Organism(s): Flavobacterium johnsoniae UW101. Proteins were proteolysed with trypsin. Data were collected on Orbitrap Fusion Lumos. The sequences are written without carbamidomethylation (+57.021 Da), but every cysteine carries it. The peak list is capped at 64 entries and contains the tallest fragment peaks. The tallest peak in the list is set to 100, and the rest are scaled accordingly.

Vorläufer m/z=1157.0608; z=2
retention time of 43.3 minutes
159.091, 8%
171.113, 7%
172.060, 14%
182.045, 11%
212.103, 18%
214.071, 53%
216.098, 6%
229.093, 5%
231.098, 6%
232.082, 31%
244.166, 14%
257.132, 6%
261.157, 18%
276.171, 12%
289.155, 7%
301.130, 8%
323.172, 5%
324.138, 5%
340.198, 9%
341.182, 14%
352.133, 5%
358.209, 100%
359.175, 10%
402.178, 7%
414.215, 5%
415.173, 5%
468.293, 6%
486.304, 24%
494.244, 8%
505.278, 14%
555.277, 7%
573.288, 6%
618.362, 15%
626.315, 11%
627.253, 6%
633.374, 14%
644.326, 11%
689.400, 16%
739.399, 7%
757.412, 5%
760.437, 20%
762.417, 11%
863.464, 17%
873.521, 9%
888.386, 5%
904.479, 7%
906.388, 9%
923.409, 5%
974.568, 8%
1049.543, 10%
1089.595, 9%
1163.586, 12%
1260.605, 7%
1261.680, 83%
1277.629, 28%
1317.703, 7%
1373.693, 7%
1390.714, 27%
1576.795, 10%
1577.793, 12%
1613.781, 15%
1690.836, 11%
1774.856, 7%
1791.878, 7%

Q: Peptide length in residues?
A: It has 19 residues.

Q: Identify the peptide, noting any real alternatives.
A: {"GIMGYTNWLNNWTEFKPNK": "99%"}

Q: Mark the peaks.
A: 159.09 (imm. W), 171.11 (b2), 212.10 (internal-PN), 216.10 (internal-TN), 229.09 (internal-NN), 231.10 (internal-TE), 261.16 (y2), 276.17 (internal-FK), 301.13 (internal-NW), 340.20 (y3-H2O), 341.18 (y3-NH3), 352.13 (internal-MGY), 358.21 (y3), 359.18 (b4), 402.18 (internal-TNW), 414.22 (internal-NWL), 415.17 (internal-NNW), 468.29 (y4-H2O), 486.30 (y4), 573.29 (y9-H2O²⁺), 633.37 (y5), 762.42 (y6), 863.46 (y7), 906.39 (b8-NH3), 923.41 (b8), 1049.54 (y8), 1163.59 (y9), 1260.61 (y10-NH3), 1277.63 (y10), 1373.69 (y11-NH3), 1390.71 (y11), 1576.80 (y12), 1577.79 (y12+i), 1690.84 (y13), 1774.86 (y14-NH3), 1791.88 (y14)

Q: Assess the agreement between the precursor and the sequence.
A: Calculated m/z: 1157.0597; error: +1.0 ppm.